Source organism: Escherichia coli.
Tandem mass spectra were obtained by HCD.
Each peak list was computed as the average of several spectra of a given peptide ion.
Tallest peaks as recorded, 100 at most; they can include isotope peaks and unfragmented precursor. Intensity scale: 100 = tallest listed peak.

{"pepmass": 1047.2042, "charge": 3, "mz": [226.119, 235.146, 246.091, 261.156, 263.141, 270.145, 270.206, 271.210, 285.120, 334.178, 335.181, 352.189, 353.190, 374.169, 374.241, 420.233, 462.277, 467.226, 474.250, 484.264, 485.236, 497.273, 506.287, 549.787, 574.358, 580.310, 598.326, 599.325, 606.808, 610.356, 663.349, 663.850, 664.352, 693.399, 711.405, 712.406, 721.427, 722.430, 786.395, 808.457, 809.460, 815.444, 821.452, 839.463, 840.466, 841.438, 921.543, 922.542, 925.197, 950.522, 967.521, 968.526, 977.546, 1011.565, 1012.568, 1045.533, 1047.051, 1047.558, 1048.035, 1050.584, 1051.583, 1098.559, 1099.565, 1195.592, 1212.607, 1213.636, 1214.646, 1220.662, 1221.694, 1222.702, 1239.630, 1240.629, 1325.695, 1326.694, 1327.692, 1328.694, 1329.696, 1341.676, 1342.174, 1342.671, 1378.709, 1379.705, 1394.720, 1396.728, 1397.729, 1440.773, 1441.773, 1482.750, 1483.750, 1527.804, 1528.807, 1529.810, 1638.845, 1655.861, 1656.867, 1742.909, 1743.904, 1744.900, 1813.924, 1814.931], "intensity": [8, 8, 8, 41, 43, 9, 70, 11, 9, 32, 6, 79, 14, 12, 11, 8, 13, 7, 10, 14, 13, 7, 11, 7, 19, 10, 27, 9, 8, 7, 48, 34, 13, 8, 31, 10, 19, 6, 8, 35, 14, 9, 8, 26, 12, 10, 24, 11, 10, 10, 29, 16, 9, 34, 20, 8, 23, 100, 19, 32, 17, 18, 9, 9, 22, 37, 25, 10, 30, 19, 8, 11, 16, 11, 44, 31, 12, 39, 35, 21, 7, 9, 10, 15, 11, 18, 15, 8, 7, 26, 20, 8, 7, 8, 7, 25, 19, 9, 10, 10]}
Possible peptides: {"TPASGALLQQMN(deam)LASQSLNYELSFISINK": "75%", "TPASGALLQQMNLASQ(deam)SLNYELSFISINK": "20%"}
Protein match: Sigma-E factor regulatory protein RseB (rseB, P0AFX9)
Species: Escherichia coli
Fragment annotation under the best match: 261.156 y2 | 270.145 b3 | 374.169 internal ASQS | 374.241 y3 | 467.226 b6-H2O | 485.236 b6 | 497.273 internal PASGAL | 574.358 y5 | 580.310 b7-H2O | 598.326 b7 | 599.325 b7 iso1 | 693.399 b8-H2O | 711.405 b8 | 712.406 b8 iso1 | 721.427 y6 | 722.430 y6 iso1 | 808.457 y7 | 809.460 y7 iso1 | 821.452 b9-H2O | 839.463 b9 | 840.466 b9 iso1 | 921.543 y8 | 922.542 y8 iso1 | 967.521 b10 | 968.526 b10 iso1 | 1050.584 y9 | 1051.583 y9 iso1 | 1098.559 b11 | 1099.565 b11 iso1 | 1327.692 y11 | 1328.694 y11 iso1 | 1329.696 y11 iso2 | 1379.705 b14-H2O | 1440.773 y12 | 1441.773 y12 iso1 | 1527.804 y13 | 1528.807 y13 iso1 | 1529.810 y13 iso2 | 1638.845 y14-NH3 | 1655.861 y14 | 1656.867 y14 iso1 | 1742.909 y15 | 1743.904 y15 iso1 | 1744.900 y15 iso2 | 1813.924 y16 | 1814.931 y16 iso1